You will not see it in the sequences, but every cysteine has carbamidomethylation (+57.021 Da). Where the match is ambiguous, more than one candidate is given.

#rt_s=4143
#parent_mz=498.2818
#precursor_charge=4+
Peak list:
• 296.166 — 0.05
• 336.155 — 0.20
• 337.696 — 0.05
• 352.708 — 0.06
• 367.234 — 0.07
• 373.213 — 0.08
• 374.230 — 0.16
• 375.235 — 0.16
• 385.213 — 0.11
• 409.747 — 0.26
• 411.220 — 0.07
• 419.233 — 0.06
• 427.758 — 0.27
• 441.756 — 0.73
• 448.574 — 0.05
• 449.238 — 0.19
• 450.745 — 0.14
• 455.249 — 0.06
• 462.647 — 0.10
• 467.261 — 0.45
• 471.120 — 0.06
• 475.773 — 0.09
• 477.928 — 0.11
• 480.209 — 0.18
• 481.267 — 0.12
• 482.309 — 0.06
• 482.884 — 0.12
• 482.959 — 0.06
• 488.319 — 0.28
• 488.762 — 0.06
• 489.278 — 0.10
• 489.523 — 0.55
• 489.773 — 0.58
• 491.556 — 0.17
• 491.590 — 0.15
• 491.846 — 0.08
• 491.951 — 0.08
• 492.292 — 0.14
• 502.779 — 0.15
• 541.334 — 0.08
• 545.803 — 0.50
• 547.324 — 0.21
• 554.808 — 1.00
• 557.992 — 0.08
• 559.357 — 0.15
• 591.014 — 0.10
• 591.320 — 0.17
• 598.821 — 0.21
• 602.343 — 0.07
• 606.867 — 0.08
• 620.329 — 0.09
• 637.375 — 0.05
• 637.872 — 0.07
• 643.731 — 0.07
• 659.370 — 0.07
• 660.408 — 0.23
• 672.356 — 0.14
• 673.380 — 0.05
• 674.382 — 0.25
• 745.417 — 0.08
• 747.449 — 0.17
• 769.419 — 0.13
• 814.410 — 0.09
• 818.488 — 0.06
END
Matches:
- KADLINNLGTIARSGTKAF (90%)
Formula: C87H148N26O27
Calculated mass: 1989.1007 Da
Mass error: -1.3 ppm
Explained intensity: 33%
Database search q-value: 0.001
Protein: Histidine kinase/HSP90-like ATPase domain-containing protein (CHLRE_09g386750v5, A8J1U1)
Protein positions: 90-108
Protein's organism: Chlamydomonas reinhardtii
Cleavage: one end was not made by the enzyme
Stretches of unproven order: K1-I5, G9-T10, A12-F19
Fragment assignments:
b7(2+): 385.213
b4-NH3: 411.220
y8(2+): 419.233
b8(2+): 441.756
y4-NH3: 449.238
y9-NH3(2+): 467.261
y9(2+): 475.773
b5: 541.334
y11-H2O(2+): 545.803
y11(2+): 554.808
y12-H2O(2+): 602.343
y13-H2O(2+): 659.370
b7: 769.419

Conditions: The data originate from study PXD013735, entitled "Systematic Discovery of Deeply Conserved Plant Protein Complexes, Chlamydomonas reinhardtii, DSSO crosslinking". In terms of species, the sample is from Chlamydomonas reinhardtii. Peptides were produced with chymotrypsin as the protease. The mass spectrometer used was Orbitrap Fusion Lumos, with CID as the fragmentation method.